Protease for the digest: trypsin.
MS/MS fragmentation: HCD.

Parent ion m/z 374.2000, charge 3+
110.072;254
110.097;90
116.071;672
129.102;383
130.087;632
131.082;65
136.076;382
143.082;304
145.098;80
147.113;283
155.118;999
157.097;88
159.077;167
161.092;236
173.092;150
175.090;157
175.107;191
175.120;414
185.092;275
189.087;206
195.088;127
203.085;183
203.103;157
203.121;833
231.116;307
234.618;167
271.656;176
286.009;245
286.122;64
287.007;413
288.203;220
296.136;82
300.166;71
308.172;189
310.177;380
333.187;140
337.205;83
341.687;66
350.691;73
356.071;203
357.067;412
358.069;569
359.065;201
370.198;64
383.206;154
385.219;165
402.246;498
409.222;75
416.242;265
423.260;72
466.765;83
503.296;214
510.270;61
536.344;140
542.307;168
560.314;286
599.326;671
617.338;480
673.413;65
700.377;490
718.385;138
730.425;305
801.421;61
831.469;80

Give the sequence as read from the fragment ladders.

For the precursor at m/z 374.2000 in charge state 3+, the neutral mass is 1119.578 Da.

y ladder as read from the C-terminus, with water plus a proton (19.018) as the base:
y1 175.120: +156.102 = R
y2 288.203: +113.083 = L/I
y3 402.246: +114.043 = N
y4 503.296: +101.050 = T
y5 560.314: +57.018 = G
y6 617.338: +57.024 = G
y7 718.385: +101.047 = T
Step from the final y ion to the whole peptide (MH+): 402.20 = an unassigned stretch

These steps get as far as [402.20 Da]TGGTNLR, leaving the gaps open. I and L are not distinguished.

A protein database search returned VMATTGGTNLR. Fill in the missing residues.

402.20 Da is VMAT, whose residues add up to 402.194.
Whole peptide: calculated 1119.571 Da, measured 1119.578.

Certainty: fairly high, 90%
Peak identities:
ion	m/z
y1 +R	175.120
y2 +L	288.203
y3 +N	402.246
y4 +T	503.296
y5 +G	560.314
y6 +G	617.338
y7 +T	718.385
b2 +VM	231.116
y3-NH3	385.219
y5-H2O	542.307
y5-H2O²⁺	271.656
y6-H2O	599.326
y6-H2O²⁺	300.166
y7-H2O	700.377
y7-H2O²⁺	350.691
y8-H2O	801.421
a2	203.121